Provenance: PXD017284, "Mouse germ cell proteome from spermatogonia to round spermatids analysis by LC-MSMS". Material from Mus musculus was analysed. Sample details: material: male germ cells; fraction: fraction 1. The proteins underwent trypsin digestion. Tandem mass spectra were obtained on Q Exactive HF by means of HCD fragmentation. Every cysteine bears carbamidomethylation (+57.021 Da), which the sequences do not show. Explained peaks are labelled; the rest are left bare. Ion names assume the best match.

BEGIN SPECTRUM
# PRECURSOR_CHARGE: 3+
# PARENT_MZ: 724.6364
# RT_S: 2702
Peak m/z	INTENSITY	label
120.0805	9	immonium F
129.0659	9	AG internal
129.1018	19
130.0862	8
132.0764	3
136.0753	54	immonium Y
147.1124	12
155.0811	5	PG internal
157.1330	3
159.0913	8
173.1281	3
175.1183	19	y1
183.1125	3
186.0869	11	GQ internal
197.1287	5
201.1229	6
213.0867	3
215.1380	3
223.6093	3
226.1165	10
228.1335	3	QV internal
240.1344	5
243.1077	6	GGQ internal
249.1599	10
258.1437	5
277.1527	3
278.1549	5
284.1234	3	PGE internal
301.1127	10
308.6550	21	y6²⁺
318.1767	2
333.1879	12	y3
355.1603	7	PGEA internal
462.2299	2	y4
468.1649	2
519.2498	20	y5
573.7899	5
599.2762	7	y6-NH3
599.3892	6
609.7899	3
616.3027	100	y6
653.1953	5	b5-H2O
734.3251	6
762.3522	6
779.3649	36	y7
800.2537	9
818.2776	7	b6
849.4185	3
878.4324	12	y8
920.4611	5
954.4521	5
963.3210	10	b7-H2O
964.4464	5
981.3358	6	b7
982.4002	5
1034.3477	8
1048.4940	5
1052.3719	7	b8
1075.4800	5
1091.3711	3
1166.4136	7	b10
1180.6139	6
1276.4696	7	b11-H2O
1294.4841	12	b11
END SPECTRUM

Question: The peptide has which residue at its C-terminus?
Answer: R, that is, arginine.

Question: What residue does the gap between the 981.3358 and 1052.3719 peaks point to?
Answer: The gap comes to 71.0361. The residue that fits is alanine (A), residue mass 71.0371.

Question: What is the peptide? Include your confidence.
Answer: EN[Deamidated]ECHFYAGGQVYPGEASR
How sure: 95%
Could also be: none

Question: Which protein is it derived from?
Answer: Peroxiredoxin-4 (Prdx4, O08807), residues 51 to 69.

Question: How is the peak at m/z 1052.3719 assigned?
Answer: Identity of m/z 1052.3719: b8 - the first 8 residues (ENECHFYA), charge 1+.

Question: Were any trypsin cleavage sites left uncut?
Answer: No, none.